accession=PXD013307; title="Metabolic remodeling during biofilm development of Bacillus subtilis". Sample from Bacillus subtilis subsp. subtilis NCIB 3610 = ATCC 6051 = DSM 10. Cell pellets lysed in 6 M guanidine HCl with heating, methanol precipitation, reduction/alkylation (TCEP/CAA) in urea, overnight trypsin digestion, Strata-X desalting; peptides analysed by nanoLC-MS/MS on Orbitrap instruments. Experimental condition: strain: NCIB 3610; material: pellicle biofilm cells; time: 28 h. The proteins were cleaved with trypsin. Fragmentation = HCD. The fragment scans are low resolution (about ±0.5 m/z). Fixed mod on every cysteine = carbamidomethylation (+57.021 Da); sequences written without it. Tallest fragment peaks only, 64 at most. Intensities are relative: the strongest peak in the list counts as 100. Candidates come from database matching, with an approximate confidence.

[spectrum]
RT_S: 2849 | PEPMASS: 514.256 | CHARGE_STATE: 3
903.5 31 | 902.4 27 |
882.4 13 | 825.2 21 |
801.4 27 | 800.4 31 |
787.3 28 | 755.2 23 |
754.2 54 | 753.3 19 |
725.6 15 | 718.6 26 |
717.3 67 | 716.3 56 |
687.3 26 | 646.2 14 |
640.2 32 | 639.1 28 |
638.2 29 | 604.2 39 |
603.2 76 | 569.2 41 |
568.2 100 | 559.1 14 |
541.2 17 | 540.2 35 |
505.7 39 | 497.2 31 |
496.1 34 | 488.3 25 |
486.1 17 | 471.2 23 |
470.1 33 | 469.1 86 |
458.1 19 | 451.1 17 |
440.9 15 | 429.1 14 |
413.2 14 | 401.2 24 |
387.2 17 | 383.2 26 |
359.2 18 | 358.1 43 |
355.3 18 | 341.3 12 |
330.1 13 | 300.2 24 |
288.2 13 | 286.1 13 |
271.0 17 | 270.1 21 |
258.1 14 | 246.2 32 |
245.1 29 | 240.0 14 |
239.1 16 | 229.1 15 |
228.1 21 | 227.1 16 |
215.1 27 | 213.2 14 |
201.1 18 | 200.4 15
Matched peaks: 246.2 [y2 +VK], 488.3 [y4 +EL], 603.2 [y5 +D], 716.3 [y6 +L], 787.3 [y7 +A], 902.4 [y8 +D], 239.1 [b2 +HT], 469.1 [b4 +DD], 568.2 [b5 +V], 754.2 [b7 +AD], 825.2 [b8 +A], 413.2 [b8 2+], 228.1 [y2-H2O], 470.1 [b4 isotope], 569.2 [b5 isotope], 604.2 [y5 isotope], 755.2 [b7 isotope]
Plausible peptides:
1. HTDDVADALDELVK	secure
Modifications: none; Chemical formula: C65H105N17O26; Explained intensity: 40%; Backbone bonds with an ion: 9 of 13; Protein: Uncharacterized protein YqxI (yqxI, P24812); Position in protein: 107-120; Stretches of unproven order: H1-T2, E11-L12, V13-K14